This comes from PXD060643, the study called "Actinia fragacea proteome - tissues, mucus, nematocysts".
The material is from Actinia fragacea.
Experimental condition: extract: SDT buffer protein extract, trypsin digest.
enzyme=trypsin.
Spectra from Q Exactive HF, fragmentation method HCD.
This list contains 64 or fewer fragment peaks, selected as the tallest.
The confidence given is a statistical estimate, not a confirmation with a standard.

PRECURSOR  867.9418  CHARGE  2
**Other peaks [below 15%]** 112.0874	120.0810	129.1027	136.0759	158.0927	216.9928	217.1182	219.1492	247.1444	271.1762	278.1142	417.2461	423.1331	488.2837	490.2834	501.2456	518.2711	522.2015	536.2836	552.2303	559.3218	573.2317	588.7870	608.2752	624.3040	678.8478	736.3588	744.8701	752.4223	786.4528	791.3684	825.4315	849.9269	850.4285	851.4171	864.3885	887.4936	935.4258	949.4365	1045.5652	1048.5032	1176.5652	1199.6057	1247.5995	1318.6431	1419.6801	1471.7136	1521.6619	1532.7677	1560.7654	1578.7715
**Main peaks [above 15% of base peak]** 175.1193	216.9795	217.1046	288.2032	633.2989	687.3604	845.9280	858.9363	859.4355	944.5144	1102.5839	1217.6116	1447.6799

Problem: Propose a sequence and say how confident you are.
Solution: VFDRDGTGTVQAAELR
Posterior probability: 99%

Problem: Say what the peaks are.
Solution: 112.0874 = Imm-R-NH3 | 120.0810 = Imm-F | 158.0927 = y1-NH3 | 175.1193 = y1 | 219.1492 = a2 | 247.1444 = b2 | 271.1762 = y2-NH3 | 288.2032 = y2 | 417.2461 = y3 | 488.2837 = y4 | 501.2456 = b4-NH3 | 518.2711 = b4 | 559.3218 = y5 | 588.7870 = b11++ | 624.3040 = b12++ | 633.2989 = b5 | 678.8478 = y13-NH3++ | 687.3604 = y13++ | 736.3588 = y14-NH3++ | 744.8701 = y14++ | 786.4528 = y7 | 791.3684 = b7 | 858.9363 = p-H2O++ | 859.4355 = p-NH3++ | 887.4936 = y8 | 944.5144 = y9 | 949.4365 = b9 | 1045.5652 = y10 | 1048.5032 = b10 | 1102.5839 = y11 | 1176.5652 = b11 | 1199.6057 = y12-H2O | 1217.6116 = y12 | 1247.5995 = b12 | 1318.6431 = b13 | 1419.6801 = a14 | 1447.6799 = b14 | 1471.7136 = y14-NH3 | 1532.7677 = a15 | 1560.7654 = b15

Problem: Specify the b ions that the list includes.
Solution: b2, b4, b5, b7, b9, b10, b11, b12, b13, b14 and b15.

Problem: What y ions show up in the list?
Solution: y1, y2, y3, y4, y5, y7, y8, y9, y10, y11, y12, y13 and y14.

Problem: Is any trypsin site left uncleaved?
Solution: 1: after R4.

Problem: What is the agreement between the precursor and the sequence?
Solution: Theoretical m/z = 867.9421, thus error = -0.4 ppm.